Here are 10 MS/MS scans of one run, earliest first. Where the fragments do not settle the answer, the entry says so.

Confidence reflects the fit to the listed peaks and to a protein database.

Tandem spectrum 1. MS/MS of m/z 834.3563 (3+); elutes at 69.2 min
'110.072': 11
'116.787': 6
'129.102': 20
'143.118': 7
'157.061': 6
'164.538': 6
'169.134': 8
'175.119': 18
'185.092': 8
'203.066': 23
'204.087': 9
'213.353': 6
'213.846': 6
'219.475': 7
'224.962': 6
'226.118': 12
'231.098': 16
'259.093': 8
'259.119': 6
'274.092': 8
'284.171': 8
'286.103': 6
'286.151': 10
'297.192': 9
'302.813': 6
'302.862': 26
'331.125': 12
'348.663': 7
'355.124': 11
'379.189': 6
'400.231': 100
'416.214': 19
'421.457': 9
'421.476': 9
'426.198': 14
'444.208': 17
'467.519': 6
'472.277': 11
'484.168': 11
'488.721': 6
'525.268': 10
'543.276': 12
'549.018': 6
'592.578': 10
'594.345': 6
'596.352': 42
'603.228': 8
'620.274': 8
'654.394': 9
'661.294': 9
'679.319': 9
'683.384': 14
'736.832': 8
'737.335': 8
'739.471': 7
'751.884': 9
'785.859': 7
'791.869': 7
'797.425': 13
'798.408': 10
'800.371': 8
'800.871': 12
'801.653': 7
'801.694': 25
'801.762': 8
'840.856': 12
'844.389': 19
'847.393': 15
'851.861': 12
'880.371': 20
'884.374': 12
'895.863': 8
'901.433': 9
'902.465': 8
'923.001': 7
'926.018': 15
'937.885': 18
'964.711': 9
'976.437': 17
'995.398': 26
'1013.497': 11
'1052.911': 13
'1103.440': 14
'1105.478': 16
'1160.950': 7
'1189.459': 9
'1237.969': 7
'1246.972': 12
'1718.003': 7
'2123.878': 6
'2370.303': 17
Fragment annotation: 175.119 y1 | 286.151 b2 | 331.125 int. SEN | 400.231 y3 | 488.721 b8(2+) | 596.352 y5 | 661.294 b5 | 683.384 y6 | 797.425 y7 | 801.694 p-98(3+) | 847.393 b7 | 976.437 b8 | 1013.497 y9 | 1105.478 b9
Leading candidate: REPYDSVEESS[Phospho]ESENSPVPQR
Probability: 55%
Next best: REPYDSVEES[Phospho]SESENSPVPQR (40%)
The fragments leave the site open.

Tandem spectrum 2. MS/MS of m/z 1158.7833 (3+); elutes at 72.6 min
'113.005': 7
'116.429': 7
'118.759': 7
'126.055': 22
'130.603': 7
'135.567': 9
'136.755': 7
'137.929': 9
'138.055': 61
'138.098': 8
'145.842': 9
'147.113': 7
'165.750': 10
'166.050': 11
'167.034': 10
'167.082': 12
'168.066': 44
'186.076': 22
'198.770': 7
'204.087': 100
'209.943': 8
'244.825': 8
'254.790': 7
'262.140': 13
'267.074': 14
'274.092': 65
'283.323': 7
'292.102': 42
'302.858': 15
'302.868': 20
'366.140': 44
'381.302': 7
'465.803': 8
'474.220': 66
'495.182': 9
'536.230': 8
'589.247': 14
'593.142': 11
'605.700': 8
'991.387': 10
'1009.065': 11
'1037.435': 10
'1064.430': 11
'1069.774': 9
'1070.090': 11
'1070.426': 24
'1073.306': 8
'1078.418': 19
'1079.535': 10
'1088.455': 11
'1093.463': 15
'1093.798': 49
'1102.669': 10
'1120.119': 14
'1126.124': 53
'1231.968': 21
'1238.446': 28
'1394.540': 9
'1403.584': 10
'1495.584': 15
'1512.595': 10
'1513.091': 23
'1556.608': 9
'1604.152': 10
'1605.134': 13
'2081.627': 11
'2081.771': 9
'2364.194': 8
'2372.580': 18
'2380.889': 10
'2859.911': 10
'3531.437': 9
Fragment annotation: 147.113 y1 | 262.140 y2 | 267.074 b2 | 474.220 y4 | 589.247 y5 | 991.387 y9 | 1070.090 y30(3+) | 1070.426 y30(3+) M+1 | 1078.418 y10 | 1126.124 p-98(3+) | 1238.446 y11 | 1394.540 y13 | 1495.584 y14 | 1512.595 y28(2+) | 1513.091 y28(2+) M+1
Leading candidate: VS[Phospho]PSPSQES[Phospho]LSSSKSDTDTGVC[Carbamidomethyl]SGTDEDPDDK
Probability: 20%
Next best: VS[Phospho]PSPSQESLS[Phospho]SSKSDTDTGVC[Carbamidomethyl]SGTDEDPDDK (15%); VS[Phospho]PSPSQESLSS[Phospho]SKSDTDTGVC[Carbamidomethyl]SGTDEDPDDK (10%); VS[Phospho]PSPSQESLSSS[Phospho]KSDTDTGVC[Carbamidomethyl]SGTDEDPDDK (10%)
The fragments leave the site open.

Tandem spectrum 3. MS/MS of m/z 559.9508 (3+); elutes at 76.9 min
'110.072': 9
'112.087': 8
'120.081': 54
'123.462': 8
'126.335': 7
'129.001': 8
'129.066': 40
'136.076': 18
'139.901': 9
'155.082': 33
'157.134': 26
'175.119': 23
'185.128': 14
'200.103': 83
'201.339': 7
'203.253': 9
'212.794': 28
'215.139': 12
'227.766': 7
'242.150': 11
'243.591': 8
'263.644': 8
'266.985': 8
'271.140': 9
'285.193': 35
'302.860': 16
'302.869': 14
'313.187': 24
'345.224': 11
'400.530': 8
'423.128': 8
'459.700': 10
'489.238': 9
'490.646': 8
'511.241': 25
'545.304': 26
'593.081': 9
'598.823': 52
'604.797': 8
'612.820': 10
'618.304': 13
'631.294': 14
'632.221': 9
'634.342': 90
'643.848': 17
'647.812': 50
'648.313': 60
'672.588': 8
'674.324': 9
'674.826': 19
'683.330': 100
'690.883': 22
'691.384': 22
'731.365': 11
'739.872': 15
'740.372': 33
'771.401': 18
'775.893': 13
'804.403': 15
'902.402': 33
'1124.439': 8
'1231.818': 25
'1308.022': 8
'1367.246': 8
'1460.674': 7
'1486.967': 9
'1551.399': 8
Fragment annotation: 112.087 immonium R-17 | 129.066 b2 | 157.134 int. AL-28 | 175.119 y1 | 185.128 int. AL | 200.103 b3 | 242.150 int. GAL | 285.193 a4 | 313.187 b4 | 345.224 y3 | 545.304 y5 | 598.823 y11-98(2+) | 634.342 y12-98(2+) | 647.812 y11(2+) | 648.313 y11(2+) M+1 | 674.324 y12-18(2+) | 683.330 y12(2+) | 690.883 y13-98(2+) | 691.384 y13-98(2+) M+1 | 731.365 y13-17(2+) | 739.872 y13(2+) | 771.401 y7
Leading candidate: AGALASLRS[Phospho]PEAEAVR
Probability: 95%
Molecular formula: C67H117N22O26P
Precursor mass error: +3.5 ppm
Residues the ladder does not order: A1-G2, S6-S9, P10-E11, A12-E13, A14-V15

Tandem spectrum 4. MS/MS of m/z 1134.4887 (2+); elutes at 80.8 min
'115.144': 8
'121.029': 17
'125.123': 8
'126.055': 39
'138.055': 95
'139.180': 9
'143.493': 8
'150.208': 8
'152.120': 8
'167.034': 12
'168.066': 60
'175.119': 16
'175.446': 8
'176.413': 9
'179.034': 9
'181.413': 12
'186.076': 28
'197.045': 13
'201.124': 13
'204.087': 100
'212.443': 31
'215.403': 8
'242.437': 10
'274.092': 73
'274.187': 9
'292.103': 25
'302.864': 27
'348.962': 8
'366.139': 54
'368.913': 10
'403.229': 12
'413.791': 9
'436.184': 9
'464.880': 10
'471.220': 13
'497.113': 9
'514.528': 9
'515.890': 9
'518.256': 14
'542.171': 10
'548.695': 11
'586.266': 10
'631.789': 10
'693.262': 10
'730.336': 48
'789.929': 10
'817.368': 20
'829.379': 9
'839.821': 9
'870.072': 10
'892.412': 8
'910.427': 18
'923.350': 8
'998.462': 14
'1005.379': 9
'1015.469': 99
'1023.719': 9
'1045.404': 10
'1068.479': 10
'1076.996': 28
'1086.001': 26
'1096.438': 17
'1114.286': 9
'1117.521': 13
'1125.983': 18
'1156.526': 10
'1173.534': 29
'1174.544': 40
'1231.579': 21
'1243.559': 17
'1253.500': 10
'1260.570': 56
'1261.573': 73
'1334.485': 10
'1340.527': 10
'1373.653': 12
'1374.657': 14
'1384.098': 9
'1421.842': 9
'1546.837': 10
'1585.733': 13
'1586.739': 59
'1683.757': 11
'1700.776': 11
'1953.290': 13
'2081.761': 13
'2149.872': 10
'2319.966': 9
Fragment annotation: 175.119 y1 | 201.124 b2 | 274.187 y2 | 403.229 y3 | 471.220 b5-98 | 518.256 y4 | 730.336 y6 | 817.368 y7 | 910.427 b9-98 | 1015.469 y9 | 1125.983 p-17(2+) | 1173.534 y11 | 1174.544 y11 M+1 | 1253.500 b12 | 1260.570 y12 | 1261.573 y12 M+1 | 1373.653 y13 | 1374.657 y13 M+1 | 1585.733 y15
Leading candidate: SLSNS[Phospho]NPDISGTPTSPDDEVR
Probability: 60%
Next best: SLS[Phospho]NSNPDISGTPTSPDDEVR (35%); S[Phospho]LSNSNPDISGTPTSPDDEVR (5%)
The fragments leave the site open.

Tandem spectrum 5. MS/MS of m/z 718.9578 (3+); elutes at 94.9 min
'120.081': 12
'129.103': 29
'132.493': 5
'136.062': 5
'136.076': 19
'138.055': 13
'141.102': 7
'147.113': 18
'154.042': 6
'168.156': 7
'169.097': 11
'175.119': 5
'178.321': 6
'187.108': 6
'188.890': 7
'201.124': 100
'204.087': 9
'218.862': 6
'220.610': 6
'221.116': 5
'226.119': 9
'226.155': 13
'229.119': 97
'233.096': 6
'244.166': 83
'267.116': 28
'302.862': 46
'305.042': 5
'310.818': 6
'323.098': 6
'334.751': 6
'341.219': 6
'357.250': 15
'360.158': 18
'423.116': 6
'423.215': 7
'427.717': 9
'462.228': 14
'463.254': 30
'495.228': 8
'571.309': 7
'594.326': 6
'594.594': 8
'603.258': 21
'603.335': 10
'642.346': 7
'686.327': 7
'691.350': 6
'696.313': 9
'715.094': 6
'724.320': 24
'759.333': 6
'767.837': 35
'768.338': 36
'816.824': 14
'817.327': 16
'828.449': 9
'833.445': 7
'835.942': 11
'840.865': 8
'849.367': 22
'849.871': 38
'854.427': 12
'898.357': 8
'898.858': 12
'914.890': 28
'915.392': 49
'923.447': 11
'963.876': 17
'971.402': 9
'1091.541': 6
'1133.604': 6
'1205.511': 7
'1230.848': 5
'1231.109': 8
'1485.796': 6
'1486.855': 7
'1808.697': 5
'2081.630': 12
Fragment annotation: 120.081 immonium F | 129.103 y1-18 | 136.076 immonium Y | 147.113 y1 | 201.124 a2 | 226.155 y2-18 | 229.119 b2 | 244.166 y2 | 357.250 y3 | 360.158 b3 | 724.320 y13-98(2+) | 767.837 y14-98(2+) | 768.338 y14-98(2+) M+1 | 816.824 y14(2+) | 817.327 y14(2+) M+1 | 849.367 y15-98(2+) | 849.871 y15-98(2+) M+1 | 898.357 y15(2+) | 898.858 y15(2+) M+1 | 914.890 y16-98(2+) | 915.392 y16-98(2+) M+1 | 963.876 y16(2+) | 1091.541 y9
Leading candidate: VEMYSGS[Phospho]DDDDDFNKLPK
Probability: 85%
Molecular formula: C88H132N21O38PS
Precursor mass error: +0.7 ppm
Residues the ladder does not order: V1-E2, S5-D9, D10-K15

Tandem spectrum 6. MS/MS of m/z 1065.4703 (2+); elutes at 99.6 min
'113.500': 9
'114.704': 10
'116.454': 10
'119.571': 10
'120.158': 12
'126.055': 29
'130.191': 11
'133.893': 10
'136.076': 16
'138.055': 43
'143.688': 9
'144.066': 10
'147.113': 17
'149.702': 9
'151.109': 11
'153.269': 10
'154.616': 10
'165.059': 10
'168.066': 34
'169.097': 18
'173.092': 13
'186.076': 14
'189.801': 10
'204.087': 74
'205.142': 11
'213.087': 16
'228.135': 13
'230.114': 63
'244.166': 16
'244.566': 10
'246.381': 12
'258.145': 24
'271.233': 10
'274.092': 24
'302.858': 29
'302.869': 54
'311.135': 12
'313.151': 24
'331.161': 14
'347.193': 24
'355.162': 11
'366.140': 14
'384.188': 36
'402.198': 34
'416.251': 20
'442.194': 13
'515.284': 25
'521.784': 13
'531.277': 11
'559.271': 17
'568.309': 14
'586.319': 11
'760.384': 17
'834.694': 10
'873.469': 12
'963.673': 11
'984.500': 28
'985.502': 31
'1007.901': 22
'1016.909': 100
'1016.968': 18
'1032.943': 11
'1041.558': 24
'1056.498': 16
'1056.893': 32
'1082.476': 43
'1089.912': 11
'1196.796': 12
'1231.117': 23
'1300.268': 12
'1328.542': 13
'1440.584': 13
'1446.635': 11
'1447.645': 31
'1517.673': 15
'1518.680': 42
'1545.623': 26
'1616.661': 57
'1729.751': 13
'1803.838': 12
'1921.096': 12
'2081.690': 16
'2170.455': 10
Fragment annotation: 147.113 y1 | 213.087 b2-17 | 230.114 b2 | 258.145 y2-18 | 313.151 b3-18 | 331.161 b3 | 347.193 y3 | 384.188 b4-18 | 402.198 b4 | 515.284 b5 | 559.271 y5-98 | 568.309 b6-18 | 586.319 b6 | 984.500 y9-98 | 985.502 y9-98 M+1 | 1082.476 y9 | 1328.542 y11 | 1446.635 y13-98 | 1517.673 y14-98
Leading candidate: TQTAIASEDMPNTLT[Phospho]EAEK
Probability: 95%
Molecular formula: C84H141N22O38PS
Precursor mass error: +1.2 ppm
Residues the ladder does not order: T1-Q2, S7-E8, D9-M10, P11-E16, A17-E18

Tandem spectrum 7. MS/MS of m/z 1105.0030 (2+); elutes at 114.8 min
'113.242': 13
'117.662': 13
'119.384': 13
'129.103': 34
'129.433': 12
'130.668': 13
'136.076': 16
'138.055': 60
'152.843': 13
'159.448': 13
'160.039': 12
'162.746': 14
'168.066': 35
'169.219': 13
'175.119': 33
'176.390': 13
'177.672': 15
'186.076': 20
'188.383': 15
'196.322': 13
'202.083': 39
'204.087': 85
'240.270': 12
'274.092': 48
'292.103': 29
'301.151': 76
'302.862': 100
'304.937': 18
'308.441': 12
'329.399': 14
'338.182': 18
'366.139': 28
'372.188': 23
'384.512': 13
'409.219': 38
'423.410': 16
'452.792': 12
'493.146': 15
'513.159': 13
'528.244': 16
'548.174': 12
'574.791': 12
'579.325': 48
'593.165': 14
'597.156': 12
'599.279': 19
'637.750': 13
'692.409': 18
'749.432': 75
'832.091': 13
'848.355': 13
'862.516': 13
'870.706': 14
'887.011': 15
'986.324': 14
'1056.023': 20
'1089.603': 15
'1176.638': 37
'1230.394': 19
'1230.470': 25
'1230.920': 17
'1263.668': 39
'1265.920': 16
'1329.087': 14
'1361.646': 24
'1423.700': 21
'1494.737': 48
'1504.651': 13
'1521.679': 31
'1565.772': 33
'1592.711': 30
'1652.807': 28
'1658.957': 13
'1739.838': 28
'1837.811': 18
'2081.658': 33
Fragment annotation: 136.076 immonium Y | 175.119 y1 | 202.083 b2 | 301.151 b3 | 338.182 y2 | 372.188 b4 | 409.219 y3 | 528.244 b6-18 | 579.325 y5 | 599.279 b7-18 | 692.409 y6 | 749.432 y7 | 848.355 b9 | 862.516 y8 | 1056.023 p-98(2+) | 1089.603 y11-98 | 1176.638 y12-98 | 1263.668 y13-98 | 1361.646 y13 | 1423.700 y14-98 | 1494.737 y15-98 | 1504.651 y14-17 | 1521.679 y14 | 1565.772 y16-98 | 1592.711 y15 | 1652.807 y17-98 | 1739.838 y18-98 | 1837.811 y18
Leading candidate: SNVASSAAC[Carbamidomethyl]SSAS[Phospho]SLGLGLAYR
Probability: 55%
Next best: SNVASSAAC[Carbamidomethyl]SSASS[Phospho]LGLGLAYR (45%)
The fragments leave the site open.

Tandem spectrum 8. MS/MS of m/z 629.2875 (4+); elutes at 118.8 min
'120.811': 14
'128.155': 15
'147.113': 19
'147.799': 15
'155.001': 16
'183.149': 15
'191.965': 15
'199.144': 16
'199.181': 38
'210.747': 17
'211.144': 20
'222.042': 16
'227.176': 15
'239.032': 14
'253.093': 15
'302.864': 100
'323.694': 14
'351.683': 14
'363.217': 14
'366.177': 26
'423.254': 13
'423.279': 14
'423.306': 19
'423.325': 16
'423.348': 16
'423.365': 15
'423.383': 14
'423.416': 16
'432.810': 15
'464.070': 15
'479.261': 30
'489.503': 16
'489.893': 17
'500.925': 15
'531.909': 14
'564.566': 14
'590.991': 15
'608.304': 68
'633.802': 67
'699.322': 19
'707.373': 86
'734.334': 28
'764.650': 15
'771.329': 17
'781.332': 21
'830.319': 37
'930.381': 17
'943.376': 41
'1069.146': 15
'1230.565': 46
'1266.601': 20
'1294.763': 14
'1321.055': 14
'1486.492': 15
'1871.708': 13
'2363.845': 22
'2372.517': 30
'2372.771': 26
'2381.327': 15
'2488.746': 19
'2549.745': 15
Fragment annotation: 147.113 y1 | 253.093 b2 | 366.177 b3 | 479.261 b4 | 608.304 b5 | 633.802 y11(2+) | 699.322 y12(2+) | 707.373 b6 | 771.329 y6 | 943.376 y8 | 1266.601 y11
Leading candidate: DHIIEVVGS[Phospho]SMPLIGDHQDEDK
Probability: 65%
Next best: DHIIEVVGSS[Phospho]MPLIGDHQDEDK (20%)
The fragments leave the site open.

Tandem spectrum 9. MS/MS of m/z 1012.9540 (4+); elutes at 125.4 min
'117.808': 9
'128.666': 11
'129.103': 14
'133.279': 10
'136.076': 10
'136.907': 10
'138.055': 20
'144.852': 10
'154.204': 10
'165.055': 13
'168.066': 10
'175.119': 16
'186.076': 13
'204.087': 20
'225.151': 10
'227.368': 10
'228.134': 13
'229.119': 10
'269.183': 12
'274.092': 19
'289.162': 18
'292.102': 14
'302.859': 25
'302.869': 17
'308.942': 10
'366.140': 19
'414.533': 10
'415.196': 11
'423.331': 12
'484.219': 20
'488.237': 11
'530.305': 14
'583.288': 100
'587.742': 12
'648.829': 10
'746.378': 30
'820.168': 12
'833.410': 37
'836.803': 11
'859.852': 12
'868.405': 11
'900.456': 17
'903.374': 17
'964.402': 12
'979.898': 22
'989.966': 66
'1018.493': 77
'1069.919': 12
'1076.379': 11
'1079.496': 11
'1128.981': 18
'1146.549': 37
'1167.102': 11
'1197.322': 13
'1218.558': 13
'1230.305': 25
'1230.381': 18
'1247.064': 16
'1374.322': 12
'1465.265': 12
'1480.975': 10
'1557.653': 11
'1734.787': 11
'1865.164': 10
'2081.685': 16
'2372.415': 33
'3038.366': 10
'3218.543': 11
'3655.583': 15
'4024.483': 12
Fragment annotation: 136.076 immonium Y | 175.119 y1 | 289.162 y2 | 415.196 int. PPYG | 484.219 b5-98 | 488.237 int. PTTST | 530.305 y4 | 583.288 b6-98 | 746.378 y6 | 833.410 y7 | 989.966 y20(2+) | 1018.493 y9 | 1146.549 y10 | 1557.653 b14
Leading candidate: S[Phospho]PPYGVPTTSTPYEGPTEEPFSSGGGGSVQGQSSEQLNR
Probability: 50%
Next best: SPPYGVPTTST[Phospho]PYEGPTEEPFSSGGGGSVQGQSSEQLNR (20%); SPPYGVPTTSTPY[Phospho]EGPTEEPFSSGGGGSVQGQSSEQLNR (10%); SPPYGVPTTS[Phospho]TPYEGPTEEPFSSGGGGSVQGQSSEQLNR (5%)
The fragments leave the site open.

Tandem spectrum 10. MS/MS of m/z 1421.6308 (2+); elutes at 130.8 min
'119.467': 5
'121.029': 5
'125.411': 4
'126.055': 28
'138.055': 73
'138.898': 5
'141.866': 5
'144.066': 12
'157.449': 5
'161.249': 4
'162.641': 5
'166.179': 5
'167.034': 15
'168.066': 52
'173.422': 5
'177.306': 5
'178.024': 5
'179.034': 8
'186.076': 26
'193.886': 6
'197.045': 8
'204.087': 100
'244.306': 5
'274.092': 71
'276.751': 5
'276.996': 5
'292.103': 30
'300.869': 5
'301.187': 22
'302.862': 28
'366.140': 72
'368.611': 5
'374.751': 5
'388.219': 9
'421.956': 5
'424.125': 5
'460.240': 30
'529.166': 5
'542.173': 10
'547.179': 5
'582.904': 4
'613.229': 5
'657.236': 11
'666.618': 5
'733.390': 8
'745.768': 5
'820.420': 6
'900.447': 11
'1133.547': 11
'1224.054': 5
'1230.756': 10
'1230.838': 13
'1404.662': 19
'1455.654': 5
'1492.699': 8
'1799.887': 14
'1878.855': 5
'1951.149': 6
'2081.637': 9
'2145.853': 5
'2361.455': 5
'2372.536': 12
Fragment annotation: 301.187 y3 | 388.219 y4 | 733.390 y7 | 820.420 y8 | 1133.547 y11 | 1404.662 y14 | 1878.855 y18
Leading candidate: AYSYFASSSPPLS[Phospho]PSSPSESPTFSPGK
Probability: 80%

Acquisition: Source organism: Homo sapiens. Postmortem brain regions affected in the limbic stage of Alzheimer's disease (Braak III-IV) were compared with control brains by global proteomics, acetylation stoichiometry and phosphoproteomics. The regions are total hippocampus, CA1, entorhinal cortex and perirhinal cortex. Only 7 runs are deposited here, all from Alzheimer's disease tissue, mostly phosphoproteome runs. Cryostat sections lysed in SDS/DTT, alkylated, ethanol precipitated; lysines chemically acetylated with NAS-d3 for global/acetylome, or Fe(III)-IMAC phosphopeptide enrichment; tryptic digestion; nanoLC C18 on Q Exactive HF-X, top20 or top15 DDA. Recorded for this sample: material: brain tissue, entorhinal cortex; clinical group: Alzheimer's disease (Braak stage III-IV); extract: Fe(III)-IMAC phosphopeptide enrichment. Proteolysis was carried out with trypsin. The experiment used HCD for fragmentation.